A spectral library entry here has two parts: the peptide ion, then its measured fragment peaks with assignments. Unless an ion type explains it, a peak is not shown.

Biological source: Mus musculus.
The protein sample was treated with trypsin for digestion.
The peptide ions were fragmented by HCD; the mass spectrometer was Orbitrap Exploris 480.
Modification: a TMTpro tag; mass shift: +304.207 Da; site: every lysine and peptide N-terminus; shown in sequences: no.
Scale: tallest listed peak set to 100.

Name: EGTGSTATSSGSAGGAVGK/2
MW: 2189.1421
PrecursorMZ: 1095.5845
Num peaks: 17
305.215 23 whole tag
434.260 55 b1
451.324 33 y1
508.344 100 y2
564.334 21 a3
607.413 38 y3
649.354 20 b4
735.474 25 y5
792.493 51 y6
837.432 42 b6
863.536 28 y7
908.469 66 b7
950.565 31 y8
1007.588 28 y9
1086.583 33 precursor-H2O(2+)
1181.652 49 y11
1282.696 28 y12
Confidence: 99%